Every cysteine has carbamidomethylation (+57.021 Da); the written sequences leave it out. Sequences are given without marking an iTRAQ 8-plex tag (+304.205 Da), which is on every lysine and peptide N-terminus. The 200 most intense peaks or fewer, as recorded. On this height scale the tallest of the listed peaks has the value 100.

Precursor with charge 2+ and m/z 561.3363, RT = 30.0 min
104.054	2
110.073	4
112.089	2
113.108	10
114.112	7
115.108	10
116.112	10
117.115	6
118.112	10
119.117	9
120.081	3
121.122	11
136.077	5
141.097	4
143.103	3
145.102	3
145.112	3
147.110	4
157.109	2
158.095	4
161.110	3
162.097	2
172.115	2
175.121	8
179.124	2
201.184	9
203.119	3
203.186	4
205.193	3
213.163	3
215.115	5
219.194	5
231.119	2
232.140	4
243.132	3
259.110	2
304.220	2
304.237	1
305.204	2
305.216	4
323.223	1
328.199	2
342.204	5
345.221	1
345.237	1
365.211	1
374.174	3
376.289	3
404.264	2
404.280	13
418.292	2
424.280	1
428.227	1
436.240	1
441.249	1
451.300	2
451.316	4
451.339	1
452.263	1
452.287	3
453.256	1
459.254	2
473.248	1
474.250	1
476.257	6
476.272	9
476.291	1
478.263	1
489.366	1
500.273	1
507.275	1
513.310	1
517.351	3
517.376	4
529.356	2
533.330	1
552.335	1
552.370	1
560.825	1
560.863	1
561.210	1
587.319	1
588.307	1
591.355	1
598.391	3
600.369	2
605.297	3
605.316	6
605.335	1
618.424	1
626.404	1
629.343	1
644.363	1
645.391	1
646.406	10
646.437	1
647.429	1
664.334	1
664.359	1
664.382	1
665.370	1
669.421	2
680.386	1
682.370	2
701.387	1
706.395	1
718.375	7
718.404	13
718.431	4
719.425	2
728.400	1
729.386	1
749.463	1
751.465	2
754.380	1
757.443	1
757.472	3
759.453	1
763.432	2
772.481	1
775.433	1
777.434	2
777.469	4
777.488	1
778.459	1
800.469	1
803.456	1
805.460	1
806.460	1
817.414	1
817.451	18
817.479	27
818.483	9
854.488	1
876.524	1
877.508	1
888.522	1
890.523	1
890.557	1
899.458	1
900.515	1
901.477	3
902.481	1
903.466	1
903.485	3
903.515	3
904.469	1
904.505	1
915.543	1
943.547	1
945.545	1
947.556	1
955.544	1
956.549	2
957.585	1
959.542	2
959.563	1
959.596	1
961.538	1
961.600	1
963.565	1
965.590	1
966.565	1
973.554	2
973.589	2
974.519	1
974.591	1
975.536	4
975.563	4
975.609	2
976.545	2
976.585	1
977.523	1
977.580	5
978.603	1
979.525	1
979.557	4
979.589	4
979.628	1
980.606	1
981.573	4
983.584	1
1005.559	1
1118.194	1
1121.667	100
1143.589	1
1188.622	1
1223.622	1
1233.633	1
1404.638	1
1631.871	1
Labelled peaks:
- 175.121: y1
- 232.140: y2
- 345.221: y3
- 476.272: y4
- 605.316: y5
- 718.404: y6
- 404.280: b1
- 517.376: b2
- 646.406: b3
- 777.434: b4
- 890.523: b5
- 947.556: b6
- 157.109: y1-H2O
- 158.095: y1-NH3
- 215.115: y2-NH3
- 328.199: y3-NH3
- 759.453: b4-H2O
- 376.289: a1
- 489.366: a2
- 618.424: a3
- 552.335: prec-H2O++
- 1121.667: prec
- 104.054: imm(M)
- 112.089: imm(R-NH3)
- 305.216: tag ion
- 113.108: reporter ion
- 114.112: reporter ion
- 115.108: reporter ion
- 116.112: reporter ion
- 117.115: reporter ion
- 118.112: reporter ion
- 119.117: reporter ion
- 121.122: reporter ion
Peptide call: VLEMIGR (prob. 0.98)
Formula: C42[13C]7H88N13[15N]O13S; Calculated monoisotopic mass: 1120.6581 Da; Matched intensity: 45%; Neutral mass: 1120.658 Da

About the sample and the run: The sample under study is from Arachis hypogaea. The proteins underwent trypsin digestion. The mass spectrometer was TripleTOF 5600.